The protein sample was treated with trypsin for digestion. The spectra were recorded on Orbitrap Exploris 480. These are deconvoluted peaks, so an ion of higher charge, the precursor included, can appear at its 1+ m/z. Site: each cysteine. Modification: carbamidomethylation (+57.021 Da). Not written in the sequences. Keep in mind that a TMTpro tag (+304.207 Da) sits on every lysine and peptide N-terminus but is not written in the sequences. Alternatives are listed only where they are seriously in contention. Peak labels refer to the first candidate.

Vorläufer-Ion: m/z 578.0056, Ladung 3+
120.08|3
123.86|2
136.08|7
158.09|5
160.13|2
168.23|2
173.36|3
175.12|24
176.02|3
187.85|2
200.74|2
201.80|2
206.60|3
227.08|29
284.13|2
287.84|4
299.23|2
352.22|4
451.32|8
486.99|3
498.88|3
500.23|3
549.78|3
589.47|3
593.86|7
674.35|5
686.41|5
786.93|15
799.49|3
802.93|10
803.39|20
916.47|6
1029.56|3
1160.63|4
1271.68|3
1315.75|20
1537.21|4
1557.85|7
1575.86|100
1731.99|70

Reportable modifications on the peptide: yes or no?
Modifications to report: none.

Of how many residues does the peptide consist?
11 amino acid residues.

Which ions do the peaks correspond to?
158.09: y1-NH3, 175.12: y1, 352.22: b3(2+), 500.23: internal IEQE, 593.86: b7(2+), 674.35: y5, 686.41: b3-NH3, 799.49: b4-NH3, 803.39: y6, 916.47: y7, 1029.56: y8, 1271.68: y10, 1315.75: b8, 1731.99: precursor

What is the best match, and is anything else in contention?
  RLELIEQEIER [90%]

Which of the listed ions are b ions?
b3, b7 and b8.

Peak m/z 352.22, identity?
Assignment for m/z 352.22: b3(2+), i.e. the first 3 residues (RLE), charge 2+.

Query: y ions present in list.
y1, y5, y6, y7, y8 and y10.